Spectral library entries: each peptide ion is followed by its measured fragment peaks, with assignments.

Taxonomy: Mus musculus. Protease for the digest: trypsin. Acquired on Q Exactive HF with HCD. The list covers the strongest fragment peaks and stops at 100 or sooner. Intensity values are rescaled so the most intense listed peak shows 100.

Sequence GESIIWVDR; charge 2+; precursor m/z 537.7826
<peaks>
(120.081,21%),
(124.040,8%),
(126.091,3%),
(129.102,18%),
(130.065,4%),
(130.086,3%),
(135.080,3%),
(136.076,33%),
(141.066,32%),
(141.102,8%),
(143.117,4%),
(147.044,5%),
(147.113,5%),
(149.045,3%),
(155.081,3%),
(155.118,12%),
(157.133,22%),
(158.093,8%) "y1-NH3",
(159.076,43%) "a2",
(159.091,11%) "immonium W",
(169.097,8%),
(170.045,4%),
(170.060,3%),
(171.113,6%),
(171.149,3%),
(173.128,46%) "int(SI-CO)",
(175.119,76%) "y1",
(185.128,5%),
(186.122,9%),
(187.071,47%) "b2",
(197.092,8%),
(197.129,3%),
(199.072,5%) "int(ES-H2O)",
(199.180,8%) "int(II-CO)",
(201.123,11%) "int(SI)",
(207.113,4%),
(214.118,44%),
(217.083,3%) "int(ES)",
(219.149,7%),
(227.175,4%) "int(II)",
(229.082,3%),
(235.107,4%),
(238.082,5%),
(240.134,4%),
(242.442,2%),
(256.092,46%) "b3-H2O",
(256.119,3%),
(258.160,6%) "int(WV-CO)",
(260.195,3%),
(265.118,6%),
(268.165,8%),
(272.175,5%) "int(IW-CO)",
(273.118,10%) "y2-NH3",
(274.103,37%) "b3",
(281.051,3%),
(286.154,3%) "int(WV)",
(290.146,12%) "y2",
(293.113,7%),
(295.678,4%),
(296.196,3%),
(299.062,3%),
(300.063,4%),
(300.131,3%),
(300.170,11%) "int(IW)",
(302.150,4%),
(313.187,13%),
(319.196,3%),
(321.131,5%),
(323.171,5%),
(324.156,6%),
(341.181,22%),
(344.691,4%) "y5^2+",
(351.165,5%),
(359.192,8%) "a4",
(369.176,18%) "b4-H2O",
(372.187,7%) "y3-NH3",
(387.186,6%) "b4",
(389.214,25%) "y3",
(398.147,4%),
(472.279,3%),
(474.227,3%),
(500.285,3%) "int(SIIW)",
(558.267,5%) "y4-NH3",
(573.321,4%),
(575.293,90%) "y4",
(589.348,9%),
(590.348,16%),
(595.345,4%),
(643.367,3%),
(660.384,7%),
(661.384,20%),
(688.377,100%) "y5",
(725.390,4%),
(759.445,9%),
(760.453,24%),
(801.465,12%) "y6",
(858.508,3%),
(859.518,12%),
(888.490,33%) "y7",
(892.456,3%)
</peaks>
Assignment confidence: confident, 99%

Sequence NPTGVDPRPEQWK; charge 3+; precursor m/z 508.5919
<peaks>
(120.081,6%),
(129.102,27%) "y1-H2O",
(130.066,3%),
(130.086,15%) "y1-NH3",
(136.076,8%),
(140.071,2%),
(143.118,4%),
(147.113,19%) "y1",
(156.077,3%),
(157.097,7%),
(157.134,6%),
(158.092,2%),
(159.077,3%),
(159.091,23%) "immonium W",
(167.080,2%),
(169.133,4%),
(171.113,10%),
(173.128,3%),
(175.119,5%),
(182.081,5%),
(184.108,5%) "a2",
(185.091,3%),
(185.128,3%),
(187.108,3%),
(194.129,3%),
(195.076,8%) "b2-NH3",
(195.113,4%),
(197.128,7%),
(199.107,7%),
(201.123,4%),
(203.102,6%),
(212.103,14%) "b2",
(212.139,2%),
(215.103,2%),
(215.139,22%),
(217.081,2%),
(220.152,3%),
(227.103,4%),
(230.078,5%),
(230.151,2%),
(231.099,2%),
(234.088,3%),
(237.134,5%),
(240.134,6%) "int(TGV-H2O)",
(243.133,9%),
(248.147,3%),
(251.114,4%),
(254.115,2%),
(254.161,17%),
(258.144,4%) "int(TGV)",
(261.144,3%),
(267.136,2%),
(277.154,2%),
(279.097,7%),
(288.171,2%),
(296.123,2%) "b3-NH3",
(301.130,2%),
(304.661,3%),
(307.669,7%),
(319.140,16%),
(327.203,4%),
(331.233,3%),
(333.192,7%) "y2",
(341.674,3%),
(353.145,4%) "b4-NH3",
(355.159,4%) "int(PEQ)",
(365.182,5%),
(373.171,6%) "int(TGVD)",
(383.702,4%),
(386.225,6%),
(386.726,16%),
(393.179,4%),
(393.241,5%),
(418.209,5%),
(438.237,3%),
(456.245,7%),
(462.242,6%) "y7-NH3^2+",
(470.224,7%) "int(PTGVD)",
(470.754,100%) "y7^2+",
(471.320,3%),
(480.258,9%) "int(PRPE)",
(497.284,2%),
(550.214,9%),
(580.318,3%),
(584.267,5%) "b6",
(606.310,2%) "y10^2+",
(608.315,23%) "int(PRPEQ)",
(614.329,9%),
(667.306,3%),
(675.395,3%),
(685.313,3%),
(687.347,8%) "y5",
(766.398,9%),
(770.433,2%),
(771.444,7%),
(772.446,17%),
(785.472,4%),
(794.391,10%) "int(PRPEQW)",
(812.403,4%),
(940.504,3%) "y7"
</peaks>
Assignment confidence: confident, 99%

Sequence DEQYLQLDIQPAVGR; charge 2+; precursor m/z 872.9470
<peaks>
(120.081,17%),
(129.066,5%),
(129.102,12%),
(130.050,14%),
(130.086,3%),
(136.076,24%) "immonium Y",
(147.076,27%),
(147.113,3%),
(158.092,4%) "y1-NH3",
(159.092,4%),
(159.113,3%),
(169.097,5%) "int(PA)",
(169.134,13%),
(175.119,19%) "y1",
(181.061,4%),
(183.149,3%),
(185.165,4%),
(186.088,3%),
(187.108,4%),
(197.128,3%),
(199.071,4%),
(201.124,5%) "int(LD-CO)",
(215.139,3%),
(217.082,24%) "a2",
(217.137,13%),
(221.129,6%),
(229.117,5%) "int(LD)",
(232.140,52%) "y2",
(240.098,7%) "int(EQ-H2O)",
(242.150,15%) "int(LQ)",
(244.093,4%),
(245.077,47%) "b2",
(245.131,9%),
(247.107,5%),
(249.160,9%) "int(YL-CO)",
(258.109,8%) "int(EQ)",
(262.103,14%),
(264.134,9%) "int(QY-CO)",
(268.165,4%) "int(PAV)",
(274.118,4%),
(277.155,7%) "int(YL)",
(292.129,11%) "int(QY)",
(294.146,12%),
(300.134,4%),
(314.151,7%),
(331.208,10%) "y3",
(332.163,5%),
(337.113,4%),
(340.152,3%),
(355.125,13%) "b3-H2O",
(357.176,9%) "int(QLD)",
(360.192,5%),
(373.135,91%) "b3",
(388.184,5%),
(392.180,4%),
(402.248,5%) "y4",
(403.161,7%),
(405.213,14%) "int(QYL)",
(413.224,3%),
(441.196,7%),
(449.167,6%),
(453.237,4%),
(470.262,6%) "int(LQLD)",
(482.272,8%) "y5-NH3",
(486.220,3%),
(491.175,5%),
(499.299,100%) "y5",
(503.216,3%),
(508.203,8%) "a4",
(516.248,5%),
(518.185,4%) "b4-H2O",
(519.176,3%) "b4-NH3",
(536.199,43%) "b4",
(604.260,5%),
(609.348,5%),
(610.334,11%) "y6-NH3",
(621.289,4%) "a5",
(627.357,28%) "y6",
(631.278,5%) "b5-H2O",
(632.263,3%) "b5-NH3",
(649.284,13%) "b5",
(705.365,3%),
(740.441,53%) "y7",
(741.904,3%) "y13-H2O^2+",
(742.431,4%),
(777.339,5%) "b6",
(788.407,4%),
(855.469,53%) "y8",
(890.426,5%) "b7",
(919.460,3%),
(968.552,51%) "y9",
(970.573,4%),
(1078.599,9%) "y10-H2O",
(1079.592,16%) "y10-NH3",
(1096.612,55%) "y10",
(1099.555,3%),
(1174.651,3%),
(1209.696,35%) "y11",
(1250.613,3%),
(1372.765,15%) "y12"
</peaks>
Assignment confidence: confident, 99%

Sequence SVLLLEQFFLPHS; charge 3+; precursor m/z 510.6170
<peaks>
(120.081,100%) "immonium F",
(129.102,12%),
(130.050,5%),
(133.086,22%),
(159.113,54%) "a2",
(166.061,6%),
(173.129,10%),
(175.118,7%),
(177.112,9%),
(185.165,5%),
(187.108,25%) "b2",
(199.181,25%) "int(LL-CO)",
(201.124,6%),
(207.124,6%) "int(PH-CO)",
(225.098,11%) "y2-H2O",
(227.176,23%) "int(LL)",
(233.165,7%),
(235.119,40%) "int(PH)",
(240.098,6%),
(243.109,25%) "y2",
(243.134,8%) "int(LE)",
(253.093,8%),
(255.171,6%),
(295.145,6%) "int(FF)",
(300.193,22%) "b3",
(322.151,20%) "y3-H2O",
(340.162,54%) "y3",
(385.282,6%),
(395.266,6%) "b4-H2O",
(453.246,11%) "y4",
(600.311,6%) "y5"
</peaks>
Assignment confidence: confident, 99%